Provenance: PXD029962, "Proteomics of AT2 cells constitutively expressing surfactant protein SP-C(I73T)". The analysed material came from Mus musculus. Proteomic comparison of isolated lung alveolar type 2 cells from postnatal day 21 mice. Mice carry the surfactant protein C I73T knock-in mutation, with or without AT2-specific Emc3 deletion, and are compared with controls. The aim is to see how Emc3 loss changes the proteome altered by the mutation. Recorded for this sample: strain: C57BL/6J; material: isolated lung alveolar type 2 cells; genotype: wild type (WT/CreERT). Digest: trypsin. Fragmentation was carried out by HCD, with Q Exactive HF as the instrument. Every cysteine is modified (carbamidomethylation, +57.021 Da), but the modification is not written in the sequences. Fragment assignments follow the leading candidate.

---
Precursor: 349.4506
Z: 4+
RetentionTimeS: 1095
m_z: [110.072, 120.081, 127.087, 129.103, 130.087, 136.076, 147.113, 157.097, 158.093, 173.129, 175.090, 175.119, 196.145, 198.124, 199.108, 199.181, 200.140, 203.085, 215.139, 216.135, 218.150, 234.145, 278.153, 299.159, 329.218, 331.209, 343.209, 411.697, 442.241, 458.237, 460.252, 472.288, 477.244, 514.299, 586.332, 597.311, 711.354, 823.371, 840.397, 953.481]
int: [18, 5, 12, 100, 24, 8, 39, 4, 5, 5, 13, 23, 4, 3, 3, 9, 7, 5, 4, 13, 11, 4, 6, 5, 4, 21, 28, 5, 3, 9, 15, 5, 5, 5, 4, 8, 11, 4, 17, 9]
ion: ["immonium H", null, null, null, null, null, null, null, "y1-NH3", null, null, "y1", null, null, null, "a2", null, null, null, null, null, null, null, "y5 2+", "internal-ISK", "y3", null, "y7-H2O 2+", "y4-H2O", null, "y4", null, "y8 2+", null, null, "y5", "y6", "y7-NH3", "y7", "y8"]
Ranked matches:
#1 IISKIENHEGVR (confidence 99%)
Modifications: none
Molecular formula: C60H103N19O19
Precursor mass error: +4.0 ppm
Share of listed intensity explained: 33%
Cleavages seen: 7 of 11
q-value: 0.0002
Protein: Pyruvate kinase PKM (Pkm, P52480)
Location: 267-278
Species: Mus musculus
Order not shown by the fragments: I1-K4, G10-V11